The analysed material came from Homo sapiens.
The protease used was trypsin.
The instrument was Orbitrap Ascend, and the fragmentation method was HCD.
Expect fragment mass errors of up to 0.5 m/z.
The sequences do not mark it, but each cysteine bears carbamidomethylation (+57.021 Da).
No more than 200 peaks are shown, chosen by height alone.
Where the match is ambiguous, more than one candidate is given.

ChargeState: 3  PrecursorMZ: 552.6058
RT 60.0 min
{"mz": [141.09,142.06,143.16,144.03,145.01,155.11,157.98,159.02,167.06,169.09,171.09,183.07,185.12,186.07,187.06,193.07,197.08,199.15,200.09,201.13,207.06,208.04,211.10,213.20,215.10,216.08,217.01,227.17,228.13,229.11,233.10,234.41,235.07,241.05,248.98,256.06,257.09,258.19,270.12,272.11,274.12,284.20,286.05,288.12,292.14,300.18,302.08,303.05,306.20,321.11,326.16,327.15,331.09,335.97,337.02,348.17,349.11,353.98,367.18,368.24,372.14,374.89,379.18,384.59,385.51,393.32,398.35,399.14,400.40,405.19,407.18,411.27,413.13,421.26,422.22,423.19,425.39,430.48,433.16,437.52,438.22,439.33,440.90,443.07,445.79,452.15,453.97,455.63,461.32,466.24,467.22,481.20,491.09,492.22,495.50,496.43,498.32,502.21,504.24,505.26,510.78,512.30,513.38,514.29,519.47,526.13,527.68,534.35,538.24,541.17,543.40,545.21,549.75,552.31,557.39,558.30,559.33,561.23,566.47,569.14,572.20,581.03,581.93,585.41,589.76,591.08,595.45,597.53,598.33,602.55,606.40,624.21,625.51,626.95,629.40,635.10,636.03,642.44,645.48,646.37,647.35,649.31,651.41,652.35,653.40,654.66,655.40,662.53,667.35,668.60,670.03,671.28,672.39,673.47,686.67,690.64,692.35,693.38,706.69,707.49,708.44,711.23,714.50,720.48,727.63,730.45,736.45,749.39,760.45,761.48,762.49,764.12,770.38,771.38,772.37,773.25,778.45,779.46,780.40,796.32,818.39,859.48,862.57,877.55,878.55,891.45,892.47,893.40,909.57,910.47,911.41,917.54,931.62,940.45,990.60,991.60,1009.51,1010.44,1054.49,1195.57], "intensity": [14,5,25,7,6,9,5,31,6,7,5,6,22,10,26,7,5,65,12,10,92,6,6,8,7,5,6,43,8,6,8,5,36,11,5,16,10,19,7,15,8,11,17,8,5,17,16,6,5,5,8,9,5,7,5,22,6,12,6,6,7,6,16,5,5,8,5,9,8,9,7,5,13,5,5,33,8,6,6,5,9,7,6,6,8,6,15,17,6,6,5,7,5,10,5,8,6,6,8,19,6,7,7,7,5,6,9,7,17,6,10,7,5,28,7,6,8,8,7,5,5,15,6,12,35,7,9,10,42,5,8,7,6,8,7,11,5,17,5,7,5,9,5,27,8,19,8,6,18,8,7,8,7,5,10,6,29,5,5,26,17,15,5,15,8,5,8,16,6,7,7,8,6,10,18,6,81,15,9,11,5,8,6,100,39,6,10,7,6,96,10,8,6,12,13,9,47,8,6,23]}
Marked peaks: 185.12 is y1+, 286.05 is y2+, 423.19 is y3+, 538.24 is y4+, 667.35 is y5+, 796.32 is y6+, 910.47 is y7+, 455.63 is y7++, 1009.51 is y8+, 505.26 is y8++, 1195.57 is y9+, 598.33 is y9++, 235.07 is b2+, 348.17 is b3+, 461.32 is b4+, 736.45 is b12++, 405.19 is y3-H2O+, 649.31 is y5-H2O+, 207.06 is a2+, 399.14 is y6++ or y9+++, 159.02 is imm. W, 911.41 is y7+ M+1, 1010.44 is y8+ M+1
Hits:
1. SFLIWVNEEDHTR(+10) (prob. 99%)
Elemental formula: C68[13C]6H108N16[15N]4O23 | Calculated monoisotopic mass: 1654.7979 Da | Bonds covered: 11 of 12 | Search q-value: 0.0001 | Observed mass: 1654.796 Da | Residues whose order the peaks leave open: S1-F2